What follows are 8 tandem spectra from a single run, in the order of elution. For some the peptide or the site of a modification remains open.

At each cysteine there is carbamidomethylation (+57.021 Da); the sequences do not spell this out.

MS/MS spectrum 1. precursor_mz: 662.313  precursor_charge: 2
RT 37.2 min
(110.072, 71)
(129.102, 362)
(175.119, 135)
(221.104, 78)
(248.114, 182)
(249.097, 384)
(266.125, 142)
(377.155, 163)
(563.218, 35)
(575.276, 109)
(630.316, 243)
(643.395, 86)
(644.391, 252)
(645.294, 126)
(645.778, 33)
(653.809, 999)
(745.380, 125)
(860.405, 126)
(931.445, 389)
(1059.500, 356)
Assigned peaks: -
Best hit: not identified
Precursor neutral mass: 1322.611 Da

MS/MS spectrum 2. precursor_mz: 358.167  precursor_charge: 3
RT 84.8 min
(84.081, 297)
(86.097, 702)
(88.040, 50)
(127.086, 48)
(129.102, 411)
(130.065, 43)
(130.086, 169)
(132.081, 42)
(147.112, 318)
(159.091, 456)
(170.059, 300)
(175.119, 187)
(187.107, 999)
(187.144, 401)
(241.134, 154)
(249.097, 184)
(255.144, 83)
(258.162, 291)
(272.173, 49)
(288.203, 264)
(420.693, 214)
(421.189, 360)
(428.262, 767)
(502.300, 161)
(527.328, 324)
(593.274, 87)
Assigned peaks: -
Best hit: no reliable match
Precursor neutral mass: 1071.479 Da

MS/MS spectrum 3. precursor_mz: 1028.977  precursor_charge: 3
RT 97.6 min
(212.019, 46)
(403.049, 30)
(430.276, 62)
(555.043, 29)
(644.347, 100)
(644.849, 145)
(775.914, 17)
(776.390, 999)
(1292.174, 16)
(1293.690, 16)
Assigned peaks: -
Best hit: not identified
Precursor neutral mass: 3083.909 Da

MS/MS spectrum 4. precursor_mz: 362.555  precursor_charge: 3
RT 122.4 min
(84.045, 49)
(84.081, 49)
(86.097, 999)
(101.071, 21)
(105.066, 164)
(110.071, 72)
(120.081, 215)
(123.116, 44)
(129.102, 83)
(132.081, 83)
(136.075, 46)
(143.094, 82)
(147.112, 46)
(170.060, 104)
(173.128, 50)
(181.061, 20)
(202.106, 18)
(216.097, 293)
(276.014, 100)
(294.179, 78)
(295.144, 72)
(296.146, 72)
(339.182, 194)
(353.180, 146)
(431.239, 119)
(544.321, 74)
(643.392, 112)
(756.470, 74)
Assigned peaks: -
Best hit: no peptide assigned
Precursor neutral mass: 1084.643 Da

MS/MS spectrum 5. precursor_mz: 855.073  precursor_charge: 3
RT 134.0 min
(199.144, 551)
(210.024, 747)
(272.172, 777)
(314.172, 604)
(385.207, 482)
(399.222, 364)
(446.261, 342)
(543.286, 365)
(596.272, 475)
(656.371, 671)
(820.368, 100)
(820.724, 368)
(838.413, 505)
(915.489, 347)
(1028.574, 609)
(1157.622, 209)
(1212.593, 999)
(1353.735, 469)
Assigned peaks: -
Best hit: no confident match
Precursor neutral mass: 2562.197 Da

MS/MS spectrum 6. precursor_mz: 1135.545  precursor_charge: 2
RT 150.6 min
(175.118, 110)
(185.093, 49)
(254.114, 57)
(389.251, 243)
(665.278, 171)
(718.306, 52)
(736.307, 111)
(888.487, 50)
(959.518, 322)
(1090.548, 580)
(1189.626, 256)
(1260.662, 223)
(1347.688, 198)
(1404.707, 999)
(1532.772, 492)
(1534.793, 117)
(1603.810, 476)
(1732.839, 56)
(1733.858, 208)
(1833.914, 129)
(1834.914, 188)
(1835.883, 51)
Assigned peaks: -
Best hit: no peptide assigned
Precursor neutral mass: 2269.075 Da

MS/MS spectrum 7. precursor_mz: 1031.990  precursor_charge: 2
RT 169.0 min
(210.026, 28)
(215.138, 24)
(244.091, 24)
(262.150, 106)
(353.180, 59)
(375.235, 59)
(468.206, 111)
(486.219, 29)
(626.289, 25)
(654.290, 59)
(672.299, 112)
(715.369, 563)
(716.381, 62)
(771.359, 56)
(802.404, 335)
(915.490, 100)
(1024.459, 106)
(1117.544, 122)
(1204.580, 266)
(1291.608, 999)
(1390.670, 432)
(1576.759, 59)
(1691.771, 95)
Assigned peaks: -
Best hit: no peptide assigned
Precursor neutral mass: 2061.965 Da

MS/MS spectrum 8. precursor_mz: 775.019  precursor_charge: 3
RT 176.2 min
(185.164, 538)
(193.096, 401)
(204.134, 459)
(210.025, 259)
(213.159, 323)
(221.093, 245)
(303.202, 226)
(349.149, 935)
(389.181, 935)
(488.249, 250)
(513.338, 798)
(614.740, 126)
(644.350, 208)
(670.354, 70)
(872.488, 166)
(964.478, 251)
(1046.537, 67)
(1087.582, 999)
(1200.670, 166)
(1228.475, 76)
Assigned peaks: -
Best hit: unassigned
Precursor neutral mass: 2322.035 Da
Part of the spectrum fits: GYQISQMDLPIVGK (2+), giving y2 204.134, b2 221.093, y3 303.202, b3 349.149, y5 513.338, y8 872.488, y10 1087.582, y11 1200.670

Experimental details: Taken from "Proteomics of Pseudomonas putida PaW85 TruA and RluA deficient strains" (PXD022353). Sample source (organism): Pseudomonas putida KT2440. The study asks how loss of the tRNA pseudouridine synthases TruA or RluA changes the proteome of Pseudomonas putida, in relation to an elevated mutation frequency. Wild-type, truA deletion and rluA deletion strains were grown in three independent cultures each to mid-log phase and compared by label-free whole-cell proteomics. The sample: strain: PaW85 (KT2440 isogenic); material: whole cells; genotype: wild type; medium: M9 glucose + casamino acids; time: mid-log phase. The proteins had been digested by trypsin. Mass spectrometer: LTQ Orbitrap XL.